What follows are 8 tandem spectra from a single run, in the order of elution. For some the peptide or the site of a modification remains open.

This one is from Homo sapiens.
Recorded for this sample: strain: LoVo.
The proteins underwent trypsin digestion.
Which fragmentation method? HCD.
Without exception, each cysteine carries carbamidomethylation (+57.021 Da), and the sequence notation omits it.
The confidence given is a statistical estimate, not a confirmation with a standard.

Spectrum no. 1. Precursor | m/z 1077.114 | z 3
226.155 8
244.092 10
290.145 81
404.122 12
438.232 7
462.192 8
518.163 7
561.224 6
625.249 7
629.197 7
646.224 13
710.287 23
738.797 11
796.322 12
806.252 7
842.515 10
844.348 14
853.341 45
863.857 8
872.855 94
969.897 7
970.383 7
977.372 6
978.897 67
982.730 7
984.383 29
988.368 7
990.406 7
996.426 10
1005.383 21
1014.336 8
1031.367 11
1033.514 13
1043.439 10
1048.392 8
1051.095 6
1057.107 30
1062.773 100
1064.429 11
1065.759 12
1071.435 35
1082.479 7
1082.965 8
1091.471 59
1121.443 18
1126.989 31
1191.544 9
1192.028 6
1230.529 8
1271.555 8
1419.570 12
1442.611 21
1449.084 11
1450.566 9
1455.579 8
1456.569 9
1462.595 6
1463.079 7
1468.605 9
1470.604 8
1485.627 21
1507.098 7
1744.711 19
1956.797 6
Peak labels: internal-PK = 226.155 | b_2+ = 244.092 | y_2+ = 290.145 | b_3+ = 404.122 | internal-PKPD = 438.232 | y_4+ = 462.192 | b_4+ = 518.163 | y_10++ = 561.224 | y_5+ = 625.249 | b_5-NH3+ = 629.197 | b_5+ = 646.224 | y_14++ = 710.287 | y_15++ = 738.797 | y_7+ = 796.322 | b_6+ = 806.252 | y_18++ = 844.348 | y_8+ = 853.341 | y_19-H2O++ = 863.857 | y_19++ = 872.855 | y_21-H2O++ = 969.897 | y_21-NH3++ = 970.383 | y_21++ = 978.897 | y_9+ = 984.383 | b_8-NH3+ = 1031.367 | b_8+ = 1048.392 | precursor-NH3+++ = 1071.435 | y_23-H2O++ = 1082.479 | y_23-NH3++ = 1082.965 | y_23++ = 1091.471 | y_10+ = 1121.443 | y_24++ = 1126.989 | y_14+ = 1419.570 | b_12-NH3+ = 1468.605 | b_29++ = 1470.604 | b_12+ = 1485.627 | y_19+ = 1744.711 | y_21+ = 1956.797
Call: NECNQCK[Carbamyl]APKPDGPGGGPGGSHMGGNYGDDR
Estimated confidence: firm
Also possible: none
Monoisotopic mass: 3228.3156 Da
Neutral mass: 3228.320 Da
Order not fixed by the main ion series: N1-E2, P9-K10, P11-D12, P14-G16, P18-S21, G25-N26, G28-D29, D30-R31

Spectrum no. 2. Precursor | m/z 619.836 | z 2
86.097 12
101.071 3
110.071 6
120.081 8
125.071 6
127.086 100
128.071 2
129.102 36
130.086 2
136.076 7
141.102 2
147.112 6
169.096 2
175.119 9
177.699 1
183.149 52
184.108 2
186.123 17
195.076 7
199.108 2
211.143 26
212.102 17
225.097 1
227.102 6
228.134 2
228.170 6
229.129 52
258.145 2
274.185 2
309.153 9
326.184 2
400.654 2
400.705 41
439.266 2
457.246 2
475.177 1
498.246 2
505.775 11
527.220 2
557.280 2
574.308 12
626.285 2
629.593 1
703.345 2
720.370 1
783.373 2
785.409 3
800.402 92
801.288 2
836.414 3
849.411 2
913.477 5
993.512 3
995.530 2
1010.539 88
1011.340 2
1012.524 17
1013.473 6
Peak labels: L/I immonium = 86.097 | H immonium = 110.071 | Y immonium = 136.076 | y_1+ = 175.119 | internal-PL-CO = 183.149 | internal-PE-CO = 199.108 | internal-PL = 211.143 | b_2-NH3+ = 212.102 | internal-PE = 227.102 | b_2+ = 229.129 | y_2+ = 274.185 | b_3-NH3+ = 309.153 | b_3+ = 326.184 | y_6++ = 400.705 | b_4+ = 439.266 | y_7++ = 457.246 | y_8++ = 505.775 | internal-PEYH = 527.220 | y_4-NH3+ = 557.280 | y_4+ = 574.308 | y_5+ = 703.345 | y_6-NH3+ = 783.373 | y_6+ = 800.402 | y_7+ = 913.477 | y_8-NH3+ = 993.512 | y_8+ = 1010.539
Call: [Carbamyl]-GKPLPEYHVR
Estimated confidence: firm
Also possible: none
Monoisotopic mass: 1237.6568 Da
Neutral mass: 1237.657 Da
Order not fixed by the main ion series: G1-K2, Y7-H8

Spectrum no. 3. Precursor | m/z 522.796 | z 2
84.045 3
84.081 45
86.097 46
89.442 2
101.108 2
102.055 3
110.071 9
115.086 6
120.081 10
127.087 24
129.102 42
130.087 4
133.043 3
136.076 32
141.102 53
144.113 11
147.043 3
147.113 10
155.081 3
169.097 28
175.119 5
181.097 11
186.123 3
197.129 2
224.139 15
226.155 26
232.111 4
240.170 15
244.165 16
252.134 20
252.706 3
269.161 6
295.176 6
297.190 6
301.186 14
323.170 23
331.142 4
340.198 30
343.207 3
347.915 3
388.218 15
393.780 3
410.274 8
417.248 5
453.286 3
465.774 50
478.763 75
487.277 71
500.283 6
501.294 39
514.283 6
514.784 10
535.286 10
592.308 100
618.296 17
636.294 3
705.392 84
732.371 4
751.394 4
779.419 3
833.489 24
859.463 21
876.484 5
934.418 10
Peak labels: K-NH3 immonium = 84.081 | L/I immonium = 86.097 | K immonium = 101.108 | F immonium = 120.081 | y_1-H2O+ = 129.102 | y_1-NH3+ = 130.087 | y_1+ = 147.113 | y_2-H2O+ = 226.155 | y_2+ = 244.165 | y_3+ = 301.186 | b_3-NH3+ = 323.170 | b_3+ = 340.198 | y_4+ = 388.218 | y_8++ = 417.248 | b_4+ = 453.286 | y_9++ = 465.774 | precursor-NH3++ = 514.283 | y_5+ = 535.286 | y_6+ = 592.308 | y_7+ = 705.392 | y_8+ = 833.489
Call: [Carbamyl]-APKIGFSGPK
Estimated confidence: firm
Also possible: none
Monoisotopic mass: 1043.5764 Da
Neutral mass: 1043.577 Da
Order not fixed by the main ion series: none

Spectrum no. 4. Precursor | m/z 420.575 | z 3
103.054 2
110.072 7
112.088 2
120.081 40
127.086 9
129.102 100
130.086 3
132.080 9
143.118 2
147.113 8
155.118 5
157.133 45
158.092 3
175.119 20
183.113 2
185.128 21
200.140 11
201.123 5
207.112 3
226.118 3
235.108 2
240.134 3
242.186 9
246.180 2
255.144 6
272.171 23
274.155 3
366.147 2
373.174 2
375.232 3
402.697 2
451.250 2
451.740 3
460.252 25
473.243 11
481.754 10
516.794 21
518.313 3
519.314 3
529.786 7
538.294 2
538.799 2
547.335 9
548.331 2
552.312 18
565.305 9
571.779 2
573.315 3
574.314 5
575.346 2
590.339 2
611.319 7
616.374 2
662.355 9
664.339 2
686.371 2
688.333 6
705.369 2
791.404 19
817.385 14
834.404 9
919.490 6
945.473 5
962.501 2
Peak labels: R-NH3 immonium = 112.088 | F immonium = 120.081 | a_1+ = 129.102 | internal-AL-CO = 157.133 | y_1-NH3+ = 158.092 | y_1+ = 175.119 | internal-AL = 185.128 | a_2+ = 200.140 | internal-LK = 242.186 | y_2-NH3+ = 255.144 | y_2+ = 272.171 | y_7-H2O++ = 451.250 | y_7-NH3++ = 451.740 | y_7++ = 460.252 | y_8++ = 516.794 | y_4+ = 547.335 | y_9++ = 552.312 | y_5+ = 662.355 | y_6+ = 791.404 | y_7+ = 919.490
Call: [Carbamyl]-LALKEDKFPR
Estimated confidence: firm
Also possible: none
Monoisotopic mass: 1258.7034 Da
Neutral mass: 1258.703 Da
Order not fixed by the main ion series: K7-F8

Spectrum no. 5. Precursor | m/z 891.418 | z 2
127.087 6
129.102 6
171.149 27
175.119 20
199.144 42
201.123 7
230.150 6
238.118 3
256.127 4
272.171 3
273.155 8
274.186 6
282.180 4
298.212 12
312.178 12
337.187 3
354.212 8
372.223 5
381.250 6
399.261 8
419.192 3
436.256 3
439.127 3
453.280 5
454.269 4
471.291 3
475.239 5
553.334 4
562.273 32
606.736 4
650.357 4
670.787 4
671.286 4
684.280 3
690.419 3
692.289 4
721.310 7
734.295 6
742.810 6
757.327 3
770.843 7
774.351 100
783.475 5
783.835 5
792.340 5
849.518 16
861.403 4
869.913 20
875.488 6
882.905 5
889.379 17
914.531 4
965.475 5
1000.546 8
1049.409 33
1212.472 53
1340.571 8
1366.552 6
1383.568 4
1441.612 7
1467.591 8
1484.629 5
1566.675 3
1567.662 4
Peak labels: a_2+ = 171.149 | y_1+ = 175.119 | b_2+ = 199.144 | internal-VT = 201.123 | internal-TK[Carbamyl] = 273.155 | b_3+ = 298.212 | y_2+ = 312.178 | internal-VTK[Carbamyl]-H2O = 354.212 | internal-VTK[Carbamyl] = 372.223 | b_4-H2O+ = 381.250 | b_4+ = 399.261 | internal-YCD = 439.127 | internal-VVTK[Carbamyl] = 471.291 | y_3+ = 475.239 | b_5-NH3+ = 553.334 | y_4+ = 562.273 | y_9++ = 606.736 | y_10++ = 692.289 | y_11-NH3++ = 734.295 | y_11++ = 742.810 | y_6-NH3+ = 757.327 | y_6+ = 774.351 | y_12-NH3++ = 783.835 | y_12++ = 792.340 | precursor-NH3++ = 882.905 | y_7+ = 889.379 | y_8+ = 1049.409 | y_9+ = 1212.472 | y_10-NH3+ = 1366.552 | y_10+ = 1383.568 | y_11-NH3+ = 1467.591 | y_11+ = 1484.629 | y_12-NH3+ = 1566.675
Call: VVVTK[Carbamyl]YCDPDSYHR
Estimated confidence: firm
Also possible: none
Monoisotopic mass: 1780.8203 Da
Neutral mass: 1780.821 Da
Order not fixed by the main ion series: P9-D10

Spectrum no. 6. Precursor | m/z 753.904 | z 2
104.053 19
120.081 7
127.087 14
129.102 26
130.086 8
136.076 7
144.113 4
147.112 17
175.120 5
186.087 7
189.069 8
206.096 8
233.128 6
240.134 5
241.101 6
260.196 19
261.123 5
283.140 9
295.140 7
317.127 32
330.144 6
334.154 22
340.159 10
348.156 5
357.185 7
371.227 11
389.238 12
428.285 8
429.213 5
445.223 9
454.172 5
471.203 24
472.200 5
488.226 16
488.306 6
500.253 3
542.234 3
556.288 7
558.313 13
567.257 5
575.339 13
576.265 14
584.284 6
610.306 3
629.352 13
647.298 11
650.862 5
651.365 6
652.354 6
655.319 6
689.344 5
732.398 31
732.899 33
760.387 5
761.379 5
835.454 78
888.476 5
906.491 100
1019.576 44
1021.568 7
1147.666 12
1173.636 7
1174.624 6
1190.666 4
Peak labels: M immonium = 104.053 | y_1-H2O+ = 129.102 | y_1-NH3+ = 130.086 | Y immonium = 136.076 | y_1+ = 147.112 | internal-GQ = 186.087 | internal-PY-CO = 233.128 | y_2+ = 260.196 | internal-PY = 261.123 | internal-PYS-H2O = 330.144 | internal-PYS = 348.156 | y_3-H2O+ = 371.227 | y_3+ = 389.238 | b_4-NH3+ = 471.203 | b_4+ = 488.226 | y_4+ = 488.306 | y_5-NH3+ = 558.313 | y_5+ = 575.339 | internal-PYSVE = 576.265 | b_5-NH3+ = 584.284 | b_6-NH3+ = 655.319 | internal-PYSVEI = 689.344 | y_7+ = 835.454 | y_8-H2O+ = 888.476 | y_8+ = 906.491 | y_9+ = 1019.576 | y_10+ = 1147.666
Call: [Carbamyl]-MGQKIAPYSVEIK
Estimated confidence: fair
Also possible: MGQK[Carbamyl]IAPYSVEIK [speculative]
Neutral mass: 1505.793 Da

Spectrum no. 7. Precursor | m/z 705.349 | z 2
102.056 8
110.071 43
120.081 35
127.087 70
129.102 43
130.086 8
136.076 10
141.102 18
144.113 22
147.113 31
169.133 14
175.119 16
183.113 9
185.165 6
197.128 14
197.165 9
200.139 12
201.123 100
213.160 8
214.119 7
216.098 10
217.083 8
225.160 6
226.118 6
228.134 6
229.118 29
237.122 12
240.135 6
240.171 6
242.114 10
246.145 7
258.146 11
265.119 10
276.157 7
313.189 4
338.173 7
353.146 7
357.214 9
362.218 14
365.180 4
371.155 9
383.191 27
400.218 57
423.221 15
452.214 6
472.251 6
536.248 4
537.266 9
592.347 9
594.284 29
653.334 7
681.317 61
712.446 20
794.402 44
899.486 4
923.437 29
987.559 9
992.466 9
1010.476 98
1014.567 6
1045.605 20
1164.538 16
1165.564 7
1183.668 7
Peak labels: E immonium = 102.056 | F immonium = 120.081 | y_1-H2O+ = 129.102 | y_1-NH3+ = 130.086 | y_1+ = 147.113 | internal-LS-H2O = 183.113 | internal-LS = 201.123 | internal-SE = 217.083 | y_2-H2O+ = 258.146 | y_2+ = 276.157 | b_3-NH3+ = 383.191 | b_3+ = 400.218 | y_3+ = 423.221 | y_4+ = 537.266 | y_5+ = 594.284 | y_6+ = 681.317 | y_7+ = 794.402 | y_8+ = 923.437 | y_9-H2O+ = 992.466 | y_9+ = 1010.476
Call: [Carbamyl]-DLKSELSGNFEK
Estimated confidence: fair
Also possible: DLK[Carbamyl]SELSGNFEK [speculative]
Neutral mass: 1408.683 Da

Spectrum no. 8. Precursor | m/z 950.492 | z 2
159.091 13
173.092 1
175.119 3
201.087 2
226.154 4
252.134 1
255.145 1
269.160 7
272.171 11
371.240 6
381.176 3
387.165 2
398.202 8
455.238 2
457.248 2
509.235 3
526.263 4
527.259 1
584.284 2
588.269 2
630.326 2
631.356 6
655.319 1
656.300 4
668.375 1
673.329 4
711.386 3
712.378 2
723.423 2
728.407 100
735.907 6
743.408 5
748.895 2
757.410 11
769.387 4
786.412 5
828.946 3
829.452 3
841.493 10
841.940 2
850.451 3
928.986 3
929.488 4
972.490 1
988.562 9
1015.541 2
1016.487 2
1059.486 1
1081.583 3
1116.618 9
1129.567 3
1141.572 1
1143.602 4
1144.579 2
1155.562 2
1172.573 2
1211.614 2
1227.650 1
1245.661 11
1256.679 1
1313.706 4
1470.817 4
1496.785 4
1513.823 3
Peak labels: W immonium = 159.091 | y_1+ = 175.119 | internal-PK = 226.154 | y_2-NH3+ = 255.145 | y_2+ = 272.171 | y_3+ = 371.240 | internal-PKEQF = 630.326 | y_5+ = 631.356 | b_5+ = 655.319 | y_6-NH3+ = 711.386 | y_6+ = 728.407 | y_12++ = 735.907 | internal-PKEQFI = 743.408 | y_13++ = 828.946 | y_13++ iso1 = 829.452 | y_7+ = 841.493 | y_8+ = 988.562 | b_8+ = 1059.486 | y_9+ = 1116.618 | a_9+ = 1144.579 | b_9+ = 1172.573 | y_10-H2O+ = 1227.650 | y_10+ = 1245.661 | y_12+ = 1470.817
Call: [Carbamyl]-AEWPKEQFIPPYVPR
Estimated confidence: tentative
Also possible: AEWPK[Carbamyl]EQFIPPYVPR [tentative]
Neutral mass: 1898.969 Da
Looks chimeric with: SLMEQGIQEDEQLLLR, charge 2, m/z 951.48; its peaks: y_8+ = 1015.541 | y_9+ = 1143.602 | y_10+ = 1256.679 | y_11+ = 1313.706